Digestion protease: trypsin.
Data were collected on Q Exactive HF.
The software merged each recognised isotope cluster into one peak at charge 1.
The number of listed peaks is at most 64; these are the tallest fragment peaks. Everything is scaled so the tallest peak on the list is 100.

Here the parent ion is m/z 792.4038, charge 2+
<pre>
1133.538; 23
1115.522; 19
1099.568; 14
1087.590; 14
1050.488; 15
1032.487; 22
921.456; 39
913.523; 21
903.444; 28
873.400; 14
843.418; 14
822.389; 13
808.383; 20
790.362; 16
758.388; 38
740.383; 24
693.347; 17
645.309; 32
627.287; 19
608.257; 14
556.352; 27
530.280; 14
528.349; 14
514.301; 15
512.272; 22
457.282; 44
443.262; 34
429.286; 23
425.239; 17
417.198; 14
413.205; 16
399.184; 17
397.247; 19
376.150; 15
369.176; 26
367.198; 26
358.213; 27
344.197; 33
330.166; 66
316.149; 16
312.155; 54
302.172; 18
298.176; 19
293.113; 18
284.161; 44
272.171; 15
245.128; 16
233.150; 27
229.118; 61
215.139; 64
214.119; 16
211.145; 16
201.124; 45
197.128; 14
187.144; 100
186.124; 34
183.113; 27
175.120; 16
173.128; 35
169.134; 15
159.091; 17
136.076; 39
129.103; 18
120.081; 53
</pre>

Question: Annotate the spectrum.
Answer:
imm. Y	136.08
a2	201.12
y2-H2O	215.14
b2	229.12
y2	233.15
a3	302.17
b3-H2O	312.16
LSD internal	316.15
b3	330.17
DTLS internal	417.20
b4-H2O	425.24
b5-H2O	512.27
b5	530.28
b6	645.31
b7-H2O	740.38
b7	758.39
b8-H2O	903.44
b8	921.46
b9-H2O	1032.49
b10-H2O	1133.54

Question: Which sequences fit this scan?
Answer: LDTLSDLYETVTIT (99%)

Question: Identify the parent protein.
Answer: ATP-dependent RNA helicase eIF4A (SMACR_00367, A0A8S8ZRD4), residues 251 to 264.

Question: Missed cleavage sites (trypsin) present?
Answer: None present.

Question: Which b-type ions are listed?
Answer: b2, b3, b5, b6, b7 and b8.

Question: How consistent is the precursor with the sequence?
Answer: Computed m/z 792.4062, giving -3.0 ppm error.